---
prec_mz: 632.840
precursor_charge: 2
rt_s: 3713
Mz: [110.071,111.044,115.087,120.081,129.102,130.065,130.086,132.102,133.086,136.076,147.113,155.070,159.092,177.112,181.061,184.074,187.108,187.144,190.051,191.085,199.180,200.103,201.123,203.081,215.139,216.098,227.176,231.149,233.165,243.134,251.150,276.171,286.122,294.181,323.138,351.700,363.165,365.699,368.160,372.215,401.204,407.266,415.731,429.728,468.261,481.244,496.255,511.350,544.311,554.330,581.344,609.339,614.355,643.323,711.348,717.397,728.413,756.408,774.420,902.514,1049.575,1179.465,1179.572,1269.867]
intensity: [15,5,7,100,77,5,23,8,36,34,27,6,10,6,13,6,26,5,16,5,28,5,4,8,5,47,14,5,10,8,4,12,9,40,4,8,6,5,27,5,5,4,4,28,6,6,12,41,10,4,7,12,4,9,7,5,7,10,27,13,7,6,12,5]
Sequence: SQFKGYFIFK (almost certain)
Formula: C64H89N13O14
Taxon: Homo sapiens
Observed mass: 1263.665 Da
Order not shown by the fragments: S1-Q2
Ions assigned: 147.113 is y1+, 294.181 is y2+, 407.266 is y3+, 554.330 is y4+, 717.397 is y5+, 774.420 is y6+, 902.514 is y7+, 1049.575 is y8+, 216.098 is b2+, 363.165 is b3+, 711.348 is b6+, 129.102 is y1-H2O+, 130.086 is y1-NH3+, 276.171 is y2-H2O+, 368.160 is GYF internal, 481.244 is GYFI internal, 496.255 is FKGY internal, 120.081 is imm(F), 136.076 is imm(Y)

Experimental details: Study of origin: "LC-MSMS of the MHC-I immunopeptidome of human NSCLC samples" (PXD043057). The sample analysed here came from Homo sapiens. The sample: material: lung tumor tissue; clinical group: non-small cell lung carcinoma; extract: MHC class I immunoprecipitation (W6/32), eluted peptides. No protease digestion was performed before the peptides were measured. MS instrument: orbitrap.